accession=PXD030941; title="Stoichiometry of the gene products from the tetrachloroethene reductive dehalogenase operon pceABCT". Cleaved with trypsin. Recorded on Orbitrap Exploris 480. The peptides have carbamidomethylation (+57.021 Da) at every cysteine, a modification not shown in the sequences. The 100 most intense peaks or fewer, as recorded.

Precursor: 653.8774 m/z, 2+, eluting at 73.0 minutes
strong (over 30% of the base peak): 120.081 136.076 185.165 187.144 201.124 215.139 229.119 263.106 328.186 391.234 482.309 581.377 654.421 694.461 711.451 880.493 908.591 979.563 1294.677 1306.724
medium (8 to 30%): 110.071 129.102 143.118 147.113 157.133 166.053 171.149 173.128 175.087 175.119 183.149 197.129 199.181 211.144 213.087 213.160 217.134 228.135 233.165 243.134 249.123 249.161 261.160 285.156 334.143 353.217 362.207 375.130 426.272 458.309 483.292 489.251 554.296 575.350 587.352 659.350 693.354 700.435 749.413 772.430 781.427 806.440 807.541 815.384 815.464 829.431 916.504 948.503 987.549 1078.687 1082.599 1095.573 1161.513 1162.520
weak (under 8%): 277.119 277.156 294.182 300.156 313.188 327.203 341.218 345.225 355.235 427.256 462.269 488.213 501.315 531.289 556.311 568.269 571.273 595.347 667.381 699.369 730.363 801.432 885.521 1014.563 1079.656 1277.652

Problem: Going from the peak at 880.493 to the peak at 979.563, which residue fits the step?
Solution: Observed 99.070, residue mass 99.068, matched to valine (V).

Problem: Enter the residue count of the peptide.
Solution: 11 residues in total.

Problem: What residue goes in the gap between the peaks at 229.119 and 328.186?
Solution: Gap: 99.067 | Match: valine (V) | Residue mass: 99.068

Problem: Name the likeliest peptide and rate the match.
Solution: DLVVVNLYPFK (0.90)

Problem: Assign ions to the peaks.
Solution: 147.113 is y1, 294.182 is y2, 391.234 is y3, 554.296 is y4, 667.381 is y5, 781.427 is y6, 880.493 is y7, 979.563 is y8, 229.119 is b2, 328.186 is b3, 427.256 is b4, 129.102 is y1-H2O, 277.156 is y2-NH3, 201.124 is a2, 313.188 is VVN internal, 327.203 is VNL internal, 426.272 is VVNL internal, 120.081 is immonium F, 136.076 is immonium Y

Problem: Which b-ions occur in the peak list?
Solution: b2, b3 and b4.

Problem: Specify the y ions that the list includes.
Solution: y1, y2, y3, y4, y5, y6, y7 and y8.